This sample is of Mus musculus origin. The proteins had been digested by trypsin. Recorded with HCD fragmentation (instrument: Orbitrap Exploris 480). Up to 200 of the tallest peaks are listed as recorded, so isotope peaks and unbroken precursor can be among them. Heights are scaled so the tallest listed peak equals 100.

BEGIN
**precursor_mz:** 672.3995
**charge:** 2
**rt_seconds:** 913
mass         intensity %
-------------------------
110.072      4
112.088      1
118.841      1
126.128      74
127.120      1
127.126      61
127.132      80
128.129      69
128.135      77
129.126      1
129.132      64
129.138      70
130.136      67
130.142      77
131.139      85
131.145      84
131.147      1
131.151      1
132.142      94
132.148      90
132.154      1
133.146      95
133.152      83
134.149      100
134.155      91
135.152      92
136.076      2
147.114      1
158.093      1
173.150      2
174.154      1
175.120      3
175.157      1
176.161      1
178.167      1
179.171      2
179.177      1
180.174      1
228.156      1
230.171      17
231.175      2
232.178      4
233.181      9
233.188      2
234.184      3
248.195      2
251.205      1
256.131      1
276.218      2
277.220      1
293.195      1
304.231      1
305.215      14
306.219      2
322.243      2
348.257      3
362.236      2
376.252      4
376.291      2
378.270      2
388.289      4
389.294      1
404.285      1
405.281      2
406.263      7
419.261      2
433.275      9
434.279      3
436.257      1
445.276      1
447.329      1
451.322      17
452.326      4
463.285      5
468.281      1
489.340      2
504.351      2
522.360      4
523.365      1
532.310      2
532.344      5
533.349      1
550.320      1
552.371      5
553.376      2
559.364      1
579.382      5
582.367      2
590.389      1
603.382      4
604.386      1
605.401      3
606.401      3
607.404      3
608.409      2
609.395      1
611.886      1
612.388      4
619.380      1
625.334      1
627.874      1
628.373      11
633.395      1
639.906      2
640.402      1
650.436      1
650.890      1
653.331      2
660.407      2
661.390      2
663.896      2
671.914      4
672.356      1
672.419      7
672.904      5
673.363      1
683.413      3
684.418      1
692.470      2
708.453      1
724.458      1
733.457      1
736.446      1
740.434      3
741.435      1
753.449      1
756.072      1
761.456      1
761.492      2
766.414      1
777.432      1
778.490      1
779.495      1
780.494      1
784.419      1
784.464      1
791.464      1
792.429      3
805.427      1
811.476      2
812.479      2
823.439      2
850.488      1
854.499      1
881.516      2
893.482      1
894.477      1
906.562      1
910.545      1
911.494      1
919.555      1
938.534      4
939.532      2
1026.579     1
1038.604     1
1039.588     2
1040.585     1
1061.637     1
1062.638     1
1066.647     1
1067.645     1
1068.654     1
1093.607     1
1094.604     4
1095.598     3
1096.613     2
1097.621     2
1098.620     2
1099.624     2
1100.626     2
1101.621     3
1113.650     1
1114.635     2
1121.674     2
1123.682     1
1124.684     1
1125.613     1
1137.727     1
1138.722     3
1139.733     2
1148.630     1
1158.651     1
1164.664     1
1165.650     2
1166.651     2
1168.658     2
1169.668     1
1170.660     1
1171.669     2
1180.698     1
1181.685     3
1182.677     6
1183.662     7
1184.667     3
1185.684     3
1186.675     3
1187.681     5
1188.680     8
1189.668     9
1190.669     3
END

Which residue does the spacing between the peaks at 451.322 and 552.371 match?
Gap: 101.049 | Match: threonine (T) | Residue mass: 101.048

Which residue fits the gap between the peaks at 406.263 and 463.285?
With a residue mass of 57.021, glycine (G) matches the gap of 57.022.

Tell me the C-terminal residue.
Lysine [K].

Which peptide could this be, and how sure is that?
[TMTpro]-TGPTMTK[TMTpro]
Est. probability: 0.99

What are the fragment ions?
tag reporter at 126.128 | tag reporter at 127.120 | tag reporter at 127.126 | tag reporter at 127.132 | tag reporter at 128.129 | tag reporter at 128.135 | tag reporter at 129.126 | tag reporter at 129.132 | tag reporter at 129.138 | tag reporter at 130.136 | tag reporter at 130.142 | tag reporter at 131.139 | tag reporter at 131.145 | tag reporter at 131.147 | tag reporter at 131.151 | tag reporter at 132.142 | tag reporter at 132.148 | tag reporter at 132.154 | tag reporter at 133.146 | tag reporter at 133.152 | tag reporter at 134.149 | tag reporter at 134.155 | tag reporter at 135.152 | intact tag at 305.215 | intact tag M+1 at 306.219 | a1 at 378.270 | b1 at 406.263 | b2-H2O at 445.276 | y1 at 451.322 | y1 M+1 at 452.326 | b2 at 463.285 | a3 at 532.344 | a3 M+1 at 533.349 | y2 at 552.371 | y2 M+1 at 553.376 | a4 at 633.395 | b4 at 661.390 | parent-NH3++ at 663.896 | y3 at 683.413 | y3 M+1 at 684.418 | y4 at 784.464 | b5 at 792.429 | y5 at 881.516 | b6 at 893.482 | y6 at 938.534 | y6 M+1 at 939.532
Further peaks fit a co-eluting peptide: [TMTpro]-QVAGTMK[TMTpro], 2+, precursor 671.91. Ions: y2 at 582.367 | b3 at 603.382 | b4 at 660.407 | y4 at 740.434 | b5 at 761.456 | y5 at 811.476 | y6 at 910.545